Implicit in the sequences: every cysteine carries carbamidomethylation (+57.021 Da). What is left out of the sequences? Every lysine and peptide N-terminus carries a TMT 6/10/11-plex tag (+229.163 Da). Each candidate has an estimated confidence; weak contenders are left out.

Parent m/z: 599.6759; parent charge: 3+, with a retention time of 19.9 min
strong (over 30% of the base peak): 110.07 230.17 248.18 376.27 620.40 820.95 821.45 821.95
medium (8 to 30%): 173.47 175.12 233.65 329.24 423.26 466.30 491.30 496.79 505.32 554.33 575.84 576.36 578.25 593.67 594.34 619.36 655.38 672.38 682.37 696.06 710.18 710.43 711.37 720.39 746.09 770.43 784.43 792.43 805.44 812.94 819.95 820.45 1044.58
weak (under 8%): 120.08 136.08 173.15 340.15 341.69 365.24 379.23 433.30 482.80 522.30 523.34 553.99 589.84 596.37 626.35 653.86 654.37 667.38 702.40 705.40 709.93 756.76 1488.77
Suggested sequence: EKEFWQDK (0.98)
Elemental formula: C75[13C]12H132N15[15N]3O22 | Theoretical neutral mass: 1796.0077 Da | Explained intensity: 22% | From protein: PX domain-containing protein (CTHT_0057960, G0SCP5) | Position in protein: 118-125 | Taxon: Chaetomium thermophilum
Ions assigned:
120.08: imm(F)
230.17: cleaved tag
376.27: y1
423.26: b3^2+
491.30: y2
496.79: b4^2+
589.84: b5^2+
593.67: precursor-18^3+
619.36: y3
653.86: b6^2+
711.37: b7^2+
805.44: y4

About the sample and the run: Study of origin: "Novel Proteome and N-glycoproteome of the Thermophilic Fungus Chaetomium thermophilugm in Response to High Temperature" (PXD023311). The sample originates from Thermochaetoides thermophila. The study asks how the thermophilic fungus Chaetomium thermophilum adapts to high temperature. Mycelia grown for 3 days at the minimum, optimum and maximum growth temperatures (30, 50 and 55 °C) were compared by TMT-labelled quantitative proteomics and HILIC-enriched N-glycoproteomics. Recorded for this sample: strain: CGMCC 3.17990; material: mycelium; medium: CCM medium; time: 3 days growth; temperature: 30, 50 and 55 °C mixed in one TMT set; fraction: 16. The peptides come from proteins digested with trypsin. Run on Q Exactive Plus, fragmented with HCD.